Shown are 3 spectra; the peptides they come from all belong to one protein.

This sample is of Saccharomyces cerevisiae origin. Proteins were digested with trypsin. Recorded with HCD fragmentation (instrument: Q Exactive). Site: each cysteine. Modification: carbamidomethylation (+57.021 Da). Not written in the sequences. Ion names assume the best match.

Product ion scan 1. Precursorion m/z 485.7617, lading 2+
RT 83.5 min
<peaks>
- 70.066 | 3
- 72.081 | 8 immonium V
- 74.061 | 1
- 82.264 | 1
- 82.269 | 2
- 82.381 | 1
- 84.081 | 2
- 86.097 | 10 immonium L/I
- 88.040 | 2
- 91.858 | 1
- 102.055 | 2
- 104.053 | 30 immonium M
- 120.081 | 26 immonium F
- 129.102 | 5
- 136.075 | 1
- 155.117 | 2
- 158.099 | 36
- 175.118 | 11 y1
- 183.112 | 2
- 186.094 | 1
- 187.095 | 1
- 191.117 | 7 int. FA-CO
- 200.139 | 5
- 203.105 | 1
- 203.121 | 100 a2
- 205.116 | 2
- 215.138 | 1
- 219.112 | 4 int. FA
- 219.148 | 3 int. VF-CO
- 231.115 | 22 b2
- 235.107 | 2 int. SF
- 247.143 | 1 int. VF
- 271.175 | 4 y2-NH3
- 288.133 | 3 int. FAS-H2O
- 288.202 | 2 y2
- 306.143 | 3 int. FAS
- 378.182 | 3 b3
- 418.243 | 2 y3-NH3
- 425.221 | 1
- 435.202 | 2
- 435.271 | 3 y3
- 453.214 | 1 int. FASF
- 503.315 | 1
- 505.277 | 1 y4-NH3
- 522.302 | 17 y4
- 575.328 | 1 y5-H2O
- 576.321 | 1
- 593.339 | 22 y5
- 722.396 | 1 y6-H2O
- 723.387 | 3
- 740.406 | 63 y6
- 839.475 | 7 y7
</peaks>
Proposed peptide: MVFASFIR
Match confidence: confident, 99%

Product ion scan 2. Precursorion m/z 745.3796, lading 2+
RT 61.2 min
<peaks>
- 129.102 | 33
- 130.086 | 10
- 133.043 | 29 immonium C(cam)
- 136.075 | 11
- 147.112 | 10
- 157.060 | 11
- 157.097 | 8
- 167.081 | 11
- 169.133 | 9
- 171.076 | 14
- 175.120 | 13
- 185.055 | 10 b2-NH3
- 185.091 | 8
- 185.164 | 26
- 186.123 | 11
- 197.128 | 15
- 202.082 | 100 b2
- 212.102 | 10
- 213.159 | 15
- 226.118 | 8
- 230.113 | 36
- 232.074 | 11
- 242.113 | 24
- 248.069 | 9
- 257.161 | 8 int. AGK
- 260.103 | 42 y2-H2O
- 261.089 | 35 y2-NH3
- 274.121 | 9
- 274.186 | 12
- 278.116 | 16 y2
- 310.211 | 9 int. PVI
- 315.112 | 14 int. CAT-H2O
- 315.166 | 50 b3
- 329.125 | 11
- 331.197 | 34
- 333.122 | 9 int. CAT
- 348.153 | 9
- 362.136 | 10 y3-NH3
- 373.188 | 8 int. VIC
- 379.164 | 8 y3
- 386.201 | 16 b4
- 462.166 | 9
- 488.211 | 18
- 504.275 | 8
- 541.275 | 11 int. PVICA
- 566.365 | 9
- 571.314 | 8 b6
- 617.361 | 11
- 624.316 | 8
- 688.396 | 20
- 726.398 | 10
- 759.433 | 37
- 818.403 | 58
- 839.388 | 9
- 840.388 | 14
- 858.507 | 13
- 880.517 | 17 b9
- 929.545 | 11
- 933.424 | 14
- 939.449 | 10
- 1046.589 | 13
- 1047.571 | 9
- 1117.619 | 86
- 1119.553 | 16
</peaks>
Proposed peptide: SNLAGKPVICATQM
Match confidence: confident, 99%

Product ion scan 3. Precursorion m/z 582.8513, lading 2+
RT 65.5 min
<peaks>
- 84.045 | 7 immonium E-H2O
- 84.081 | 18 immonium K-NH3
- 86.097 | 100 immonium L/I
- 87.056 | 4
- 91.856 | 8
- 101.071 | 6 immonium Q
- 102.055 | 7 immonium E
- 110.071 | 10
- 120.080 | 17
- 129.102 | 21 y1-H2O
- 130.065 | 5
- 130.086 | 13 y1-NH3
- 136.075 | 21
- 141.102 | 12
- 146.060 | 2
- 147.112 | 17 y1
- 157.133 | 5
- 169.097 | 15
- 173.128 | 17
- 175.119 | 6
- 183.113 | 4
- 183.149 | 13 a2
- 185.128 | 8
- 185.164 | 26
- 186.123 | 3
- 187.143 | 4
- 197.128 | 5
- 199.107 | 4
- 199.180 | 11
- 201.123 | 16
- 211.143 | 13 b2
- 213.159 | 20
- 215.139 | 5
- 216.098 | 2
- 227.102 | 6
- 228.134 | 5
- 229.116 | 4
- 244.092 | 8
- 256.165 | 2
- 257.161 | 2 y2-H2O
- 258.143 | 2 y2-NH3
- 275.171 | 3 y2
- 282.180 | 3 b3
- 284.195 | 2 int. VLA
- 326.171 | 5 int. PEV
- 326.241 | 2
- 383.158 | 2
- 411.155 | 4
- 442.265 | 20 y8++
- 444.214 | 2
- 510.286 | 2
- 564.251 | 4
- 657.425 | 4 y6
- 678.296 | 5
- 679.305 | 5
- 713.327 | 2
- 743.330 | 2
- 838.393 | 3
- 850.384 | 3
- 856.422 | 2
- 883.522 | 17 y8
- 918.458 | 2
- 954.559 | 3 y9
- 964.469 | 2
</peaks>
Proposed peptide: IPAPEVLAVQK
Match confidence: confident, 99%

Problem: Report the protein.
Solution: Pyruvate kinase 1 (CDC19, P00549).

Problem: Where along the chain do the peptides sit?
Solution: MVFASFIR (209-216), IPAPEVLAVQK (271-281), SNLAGKPVICATQM (287-300).

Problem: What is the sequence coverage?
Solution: Coverage: 33 of 500 residues, 7%.